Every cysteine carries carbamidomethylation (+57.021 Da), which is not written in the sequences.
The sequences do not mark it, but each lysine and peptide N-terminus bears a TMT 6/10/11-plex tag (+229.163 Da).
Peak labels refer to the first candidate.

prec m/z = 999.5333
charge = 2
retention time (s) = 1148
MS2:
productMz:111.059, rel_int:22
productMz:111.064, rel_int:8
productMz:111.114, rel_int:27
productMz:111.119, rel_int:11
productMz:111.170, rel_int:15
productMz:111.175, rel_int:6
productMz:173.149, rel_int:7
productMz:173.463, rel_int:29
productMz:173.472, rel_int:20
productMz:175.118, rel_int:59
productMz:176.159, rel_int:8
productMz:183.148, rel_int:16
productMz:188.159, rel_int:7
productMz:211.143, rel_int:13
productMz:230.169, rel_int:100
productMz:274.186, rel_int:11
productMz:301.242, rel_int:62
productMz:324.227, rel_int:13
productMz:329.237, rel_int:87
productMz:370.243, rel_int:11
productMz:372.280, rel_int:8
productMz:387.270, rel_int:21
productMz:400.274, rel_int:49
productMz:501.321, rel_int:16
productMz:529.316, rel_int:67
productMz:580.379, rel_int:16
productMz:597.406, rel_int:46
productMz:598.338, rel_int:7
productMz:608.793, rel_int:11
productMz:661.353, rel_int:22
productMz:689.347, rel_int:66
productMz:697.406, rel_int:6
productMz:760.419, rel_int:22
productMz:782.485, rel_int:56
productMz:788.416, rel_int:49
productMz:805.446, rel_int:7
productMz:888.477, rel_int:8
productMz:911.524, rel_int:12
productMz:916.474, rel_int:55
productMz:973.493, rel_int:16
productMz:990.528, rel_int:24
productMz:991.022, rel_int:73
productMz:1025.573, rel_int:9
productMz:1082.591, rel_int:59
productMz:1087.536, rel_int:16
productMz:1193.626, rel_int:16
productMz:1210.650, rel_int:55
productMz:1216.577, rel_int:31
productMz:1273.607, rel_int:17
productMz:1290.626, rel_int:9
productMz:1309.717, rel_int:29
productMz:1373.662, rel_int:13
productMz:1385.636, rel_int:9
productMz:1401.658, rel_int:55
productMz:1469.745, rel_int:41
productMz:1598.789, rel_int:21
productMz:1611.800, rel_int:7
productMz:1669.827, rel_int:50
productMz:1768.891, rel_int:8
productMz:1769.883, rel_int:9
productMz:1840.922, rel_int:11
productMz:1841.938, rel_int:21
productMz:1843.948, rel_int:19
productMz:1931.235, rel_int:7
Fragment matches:
y1 +R 175.118
y2 +V 274.186
y3 +L 387.270
y5 +PI 597.406
y7 +GQ 782.485
y8 +E 911.524
y9 +N 1025.573
y10 +G 1082.591
y11 +Q 1210.650
y12 +V 1309.717
y13 +C 1469.745
y14 +E 1598.789
y15 +A 1669.827
b1 +V 329.237
b2 +A 400.274
b3 +E 529.316
b4 +C 689.347
b5 +V 788.416
b6 +Q 916.474
b7 +G 973.493
b8 +N 1087.536
b9 +E 1216.577
b10 +G 1273.607
b11 +Q 1401.658
b13 +PI 1611.800
y3-NH3 370.243
y5-NH3 580.379
y11-NH3 1193.626
a1 301.242
a2 372.280
a3 501.321
a4 661.353
a5 760.419
a6 888.477
a11 1373.662
p-H2O++ 990.528
p-NH3++ 991.022
int. PI-CO 183.148
int. PI 211.143
int. PIL 324.227
whole tag 230.169
Candidates:
1) VAECVQGNEGQPILVR 99%
Monoisotopic mass: 1997.0567 Da
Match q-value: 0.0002
Protein match: Probable 26S proteasome regulatory subunit p27 (CTHT_0053980, G0SBL2)
Residues: 189-204
Measured neutral mass: 1997.052 Da
Order taken from the database: P12-I13

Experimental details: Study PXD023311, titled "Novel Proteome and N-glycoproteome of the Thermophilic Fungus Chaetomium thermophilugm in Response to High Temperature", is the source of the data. The sample analysed here came from Thermochaetoides thermophila. The sample: strain: CGMCC 3.17990; material: mycelium; medium: CCM medium; time: 3 days growth; temperature: 30, 50 and 55 °C mixed in one TMT set; fraction: 14. The peptides result from digestion with trypsin. Fragmentation: HCD; instrument: Q Exactive Plus.